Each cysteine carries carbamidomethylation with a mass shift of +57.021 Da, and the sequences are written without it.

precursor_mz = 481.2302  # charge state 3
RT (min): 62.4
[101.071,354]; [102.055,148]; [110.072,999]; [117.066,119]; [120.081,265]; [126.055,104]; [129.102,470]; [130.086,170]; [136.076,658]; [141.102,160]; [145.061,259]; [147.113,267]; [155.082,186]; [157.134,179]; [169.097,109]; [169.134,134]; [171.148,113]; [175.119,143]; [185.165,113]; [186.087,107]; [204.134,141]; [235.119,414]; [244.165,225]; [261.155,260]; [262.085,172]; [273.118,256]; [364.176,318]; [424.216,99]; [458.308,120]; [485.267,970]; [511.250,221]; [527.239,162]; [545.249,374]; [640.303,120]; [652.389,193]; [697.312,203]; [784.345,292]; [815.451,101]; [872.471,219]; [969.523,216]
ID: HPFYISGESYGGK, confident, 99%
Modifications: none
Precursor mass error: +1.0 ppm
Matched intensity: 54%
Backbone bonds with an ion: 9 of 12
Residues whose order the peaks leave open: H1-P2, F3-Y4, G7-E8
Explained peaks: 102.055 is imm. E, 110.072 is imm. H, 120.081 is imm. F, 129.102 is y1-18, 130.086 is y1-17, 136.076 is imm. Y, 147.113 is y1, 204.134 is y2, 235.119 is b2, 261.155 is y3, 364.176 is b3-18, 424.216 is y4, 511.250 is y5, 527.239 is b4-18, 545.249 is b4, 697.312 is y7, 784.345 is y8
Looks chimeric with: SGQVVPGYGHAVLR [z=3] - 145.061 is b2, 175.119 is y1, 273.118 is b3, 458.308 is y4, 652.389 is y6, 815.451 is y7, 872.471 is y8, 969.523 is y9

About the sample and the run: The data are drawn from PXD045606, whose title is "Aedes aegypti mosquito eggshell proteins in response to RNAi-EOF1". The sample is from Aedes aegypti aegypti. Aedes aegypti females were injected with dsRNA against eggshell organizing factor 1 (EOF1) or a firefly luciferase control, then blood fed. Eggshells from mature follicles were isolated and their proteins compared by proteomics to find proteins changed by EOF1 knockdown. Eggshells enriched by Dounce homogenization and filtration, extracted in 6 M guanidine HCl, ethanol precipitated, run 1 cm into SDS-PAGE gel, in-gel trypsin/LysC digestion, Q Exactive Plus nanoESI LC-MS/MS. Conditions of this sample: material: eggshell from mature ovarian follicles; extract: 6 M guanidine hydrochloride extraction, gel band; time: 4 days after blood meal. enzyme=trypsin. Data were collected on Q Exactive Plus.